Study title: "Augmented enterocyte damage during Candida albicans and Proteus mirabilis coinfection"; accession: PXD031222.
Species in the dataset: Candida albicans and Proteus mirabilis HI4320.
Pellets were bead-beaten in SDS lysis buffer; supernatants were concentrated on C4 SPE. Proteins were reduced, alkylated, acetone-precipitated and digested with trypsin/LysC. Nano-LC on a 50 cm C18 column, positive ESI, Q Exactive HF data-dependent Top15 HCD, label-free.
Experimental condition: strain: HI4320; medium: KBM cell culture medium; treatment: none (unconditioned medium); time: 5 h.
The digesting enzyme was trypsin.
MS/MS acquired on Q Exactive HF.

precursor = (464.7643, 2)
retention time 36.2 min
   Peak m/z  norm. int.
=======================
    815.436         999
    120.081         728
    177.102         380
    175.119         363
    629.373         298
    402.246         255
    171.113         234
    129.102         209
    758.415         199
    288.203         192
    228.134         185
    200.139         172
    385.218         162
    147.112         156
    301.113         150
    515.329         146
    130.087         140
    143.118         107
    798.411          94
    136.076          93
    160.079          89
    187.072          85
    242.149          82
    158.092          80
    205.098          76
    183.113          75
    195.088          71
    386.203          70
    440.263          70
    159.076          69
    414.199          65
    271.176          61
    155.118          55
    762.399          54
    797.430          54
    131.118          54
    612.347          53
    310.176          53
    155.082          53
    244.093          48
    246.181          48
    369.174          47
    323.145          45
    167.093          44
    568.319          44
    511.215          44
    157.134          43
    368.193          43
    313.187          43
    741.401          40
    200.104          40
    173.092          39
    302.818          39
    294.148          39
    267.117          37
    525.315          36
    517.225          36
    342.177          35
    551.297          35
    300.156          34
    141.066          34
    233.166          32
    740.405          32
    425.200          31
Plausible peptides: {"IGENINIR": 0.99}
Mods: none
Theoretical neutral mass: 927.5138 Da
Mass error: +0.3 ppm
Explained intensity: 56%
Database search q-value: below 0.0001
Protein's organism: Proteus mirabilis
Precursor neutral mass: 927.514 Da
Fragment ions: 143.12 = a2+, 158.09 = y1-NH3+, 159.08 = int. GE-CO, 171.11 = b2+, 175.12 = y1+, 187.07 = int. GE, 200.14 = int. NI-CO, 228.13 = int. NI, 244.09 = int. EN, 271.18 = y2-NH3+, 288.20 = y2+, 300.16 = b3+, 301.11 = int. GEN, 342.18 = int. NIN, 385.22 = y3-NH3+, 386.20 = a4+, 402.25 = y3+, 414.20 = b4+, 515.33 = y4+, 612.35 = y5-NH3+, 629.37 = y5+, 740.41 = y6-H2O+, 758.42 = y6+, 797.43 = y7-H2O+, 798.41 = y7-NH3+, 815.44 = y7+